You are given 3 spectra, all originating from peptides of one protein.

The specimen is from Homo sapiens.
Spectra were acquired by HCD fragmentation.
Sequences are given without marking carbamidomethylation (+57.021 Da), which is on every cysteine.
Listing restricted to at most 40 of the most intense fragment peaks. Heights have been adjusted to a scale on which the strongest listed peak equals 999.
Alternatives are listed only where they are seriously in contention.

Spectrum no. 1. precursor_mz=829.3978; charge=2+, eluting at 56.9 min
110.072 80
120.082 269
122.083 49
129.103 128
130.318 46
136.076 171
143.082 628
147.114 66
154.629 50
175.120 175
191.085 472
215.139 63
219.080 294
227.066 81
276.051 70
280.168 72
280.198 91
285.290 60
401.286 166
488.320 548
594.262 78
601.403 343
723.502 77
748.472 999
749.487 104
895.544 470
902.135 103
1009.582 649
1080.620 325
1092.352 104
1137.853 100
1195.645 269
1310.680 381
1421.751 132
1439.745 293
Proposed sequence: SMEDDANFFLSLIR [99%]
Fragment ions:
imm(F) 120.082
y1 175.120
a2 191.085
b2 219.080
y3 401.286
y4 488.320
y5 601.403
y6 748.472
y7 895.544
y8 1009.582
y9 1080.620
y10 1195.645
y11 1310.680

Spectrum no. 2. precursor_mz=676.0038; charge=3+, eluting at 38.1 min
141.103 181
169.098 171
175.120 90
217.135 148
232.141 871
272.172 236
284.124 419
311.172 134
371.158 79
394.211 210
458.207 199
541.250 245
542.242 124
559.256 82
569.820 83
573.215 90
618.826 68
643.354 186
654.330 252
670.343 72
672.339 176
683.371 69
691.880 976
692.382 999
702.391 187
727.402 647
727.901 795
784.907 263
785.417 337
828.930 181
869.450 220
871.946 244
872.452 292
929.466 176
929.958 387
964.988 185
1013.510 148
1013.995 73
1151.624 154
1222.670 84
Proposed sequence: PAN[+0.9840]SSDAPFIRPGPGTLDGR [99%]
Fragment ions:
a2 141.103
b2 169.098
y1 175.120
y2 232.141
b3 284.124
b4 371.158
y11^2+ 569.820
b6 573.215
y12^2+ 643.354
y13-NH3^2+ 683.371
y13^2+ 691.880
y13^2+ M+1 692.382
y14^2+ 727.402
y14^2+ M+1 727.901
y15^2+ 784.907
y9 869.450
y17^2+ 871.946
y17^2+ M+1 872.452
y18^2+ 929.466
y19^2+ 964.988
parent^2+ 1013.510

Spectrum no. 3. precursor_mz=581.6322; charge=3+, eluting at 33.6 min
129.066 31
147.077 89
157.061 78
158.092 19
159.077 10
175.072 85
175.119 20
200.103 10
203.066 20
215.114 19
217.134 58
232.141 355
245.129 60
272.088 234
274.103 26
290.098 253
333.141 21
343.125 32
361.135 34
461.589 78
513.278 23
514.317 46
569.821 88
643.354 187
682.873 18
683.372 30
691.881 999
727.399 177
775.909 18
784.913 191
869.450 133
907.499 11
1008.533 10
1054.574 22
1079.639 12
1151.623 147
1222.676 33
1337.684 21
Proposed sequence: SSDAPFIRPGPGTLDGR [99%]
Fragment ions:
a2 147.077
b2-H2O 157.061
y1-NH3 158.092
internal-GT 159.077
b2 175.072
y1 175.119
internal-SD 203.066
y2-NH3 215.114
internal-PF-CO 217.134
y2 232.141
internal-PF 245.129
b3-H2O 272.088
internal-SDA 274.103
b3 290.098
a4 333.141
b4-H2O 343.125
b4 361.135
y10^2+ 513.278
internal-PFIR 514.317
y11^2+ 569.821
y12^2+ 643.354
y13-H2O^2+ 682.873
y13-NH3^2+ 683.372
y13^2+ 691.881
y14^2+ 727.399
y15-H2O^2+ 775.909
y15^2+ 784.913
y9 869.450

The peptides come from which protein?
Carbohydrate sulfotransferase 8 (CHST8, Q9H2A9).

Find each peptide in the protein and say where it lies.
PANSSDAPFIRPGPGTLDGR (126-145), SSDAPFIRPGPGTLDGR (129-145), SMEDDANFFLSLIR (350-363).

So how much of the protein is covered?
Sequence coverage: 34/424 residues, 8%.